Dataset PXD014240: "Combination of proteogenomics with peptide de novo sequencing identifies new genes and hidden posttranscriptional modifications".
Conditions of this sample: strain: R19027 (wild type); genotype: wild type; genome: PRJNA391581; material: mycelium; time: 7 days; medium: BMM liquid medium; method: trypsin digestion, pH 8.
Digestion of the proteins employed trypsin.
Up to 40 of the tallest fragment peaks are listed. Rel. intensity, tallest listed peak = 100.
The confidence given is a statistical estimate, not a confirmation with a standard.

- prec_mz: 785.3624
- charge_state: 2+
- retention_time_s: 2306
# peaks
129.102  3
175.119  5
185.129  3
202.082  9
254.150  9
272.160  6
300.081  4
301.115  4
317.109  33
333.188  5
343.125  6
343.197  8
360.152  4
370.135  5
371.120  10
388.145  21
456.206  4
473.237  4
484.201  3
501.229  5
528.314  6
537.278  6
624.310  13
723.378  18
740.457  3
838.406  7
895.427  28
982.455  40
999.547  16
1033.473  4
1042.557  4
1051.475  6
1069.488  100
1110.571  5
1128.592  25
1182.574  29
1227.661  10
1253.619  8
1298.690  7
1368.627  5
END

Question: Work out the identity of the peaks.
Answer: y1 +R (175.119), y3 +SA (333.188), y5 +GF (537.278), y6 +S (624.310), y7 +V (723.378), y8 +D (838.406), y9 +G (895.427), y10 +S (982.455), y11 +S (1069.488), y12 +L (1182.574), y13 +A (1253.619), y14 +D (1368.627), b2 +SN (202.082), b3 +D (317.109), b4 +A (388.145), b5 +L (501.229), y11-H2O (1051.475), b3-NH3 (300.081), b4-H2O (370.135), b4-NH3 (371.120), b5-NH3 (484.201), a4 (360.152), a5 (473.237), int AL (185.129), int ALS-H2O (254.150), int ALS (272.160), int NDA (301.115)

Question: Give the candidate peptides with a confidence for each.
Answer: SNDALSSGDVSGFSAR
Certainty: secure, 99%

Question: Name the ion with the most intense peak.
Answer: The peak at m/z 1069.488 is assigned to y11, which represents the last 11 residues (SSGDVSGFSAR), charge 1+.

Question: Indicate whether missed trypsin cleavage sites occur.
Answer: Missed cleavages: none.